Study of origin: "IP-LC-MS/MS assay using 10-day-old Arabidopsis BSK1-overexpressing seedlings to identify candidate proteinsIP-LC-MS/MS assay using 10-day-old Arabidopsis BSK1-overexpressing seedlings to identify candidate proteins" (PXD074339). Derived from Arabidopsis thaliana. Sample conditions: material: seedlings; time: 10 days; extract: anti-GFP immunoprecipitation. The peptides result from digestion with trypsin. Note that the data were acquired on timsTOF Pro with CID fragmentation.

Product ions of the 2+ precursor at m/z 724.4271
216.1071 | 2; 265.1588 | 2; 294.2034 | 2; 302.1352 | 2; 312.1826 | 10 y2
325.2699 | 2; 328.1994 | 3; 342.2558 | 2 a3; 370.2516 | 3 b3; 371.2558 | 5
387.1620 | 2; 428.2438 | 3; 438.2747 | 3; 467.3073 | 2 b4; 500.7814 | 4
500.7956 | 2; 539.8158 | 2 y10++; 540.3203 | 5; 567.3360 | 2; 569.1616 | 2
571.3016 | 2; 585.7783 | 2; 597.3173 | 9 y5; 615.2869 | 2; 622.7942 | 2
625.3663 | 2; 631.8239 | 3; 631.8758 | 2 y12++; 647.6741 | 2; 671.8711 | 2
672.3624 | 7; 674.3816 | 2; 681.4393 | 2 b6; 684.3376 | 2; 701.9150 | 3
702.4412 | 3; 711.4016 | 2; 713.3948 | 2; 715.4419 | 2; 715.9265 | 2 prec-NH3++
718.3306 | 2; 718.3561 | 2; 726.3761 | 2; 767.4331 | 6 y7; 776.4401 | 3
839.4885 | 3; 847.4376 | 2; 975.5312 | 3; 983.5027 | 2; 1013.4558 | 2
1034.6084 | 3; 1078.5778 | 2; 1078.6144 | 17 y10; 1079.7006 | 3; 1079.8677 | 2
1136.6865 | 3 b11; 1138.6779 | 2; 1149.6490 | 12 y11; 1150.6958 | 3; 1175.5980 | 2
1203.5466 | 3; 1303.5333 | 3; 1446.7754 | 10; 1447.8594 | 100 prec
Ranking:
  K[Carbamidomethyl]LAPTIGIAVDHR, likely
  [Carbamidomethyl]-KLAPTIGIAVDHR, unlikely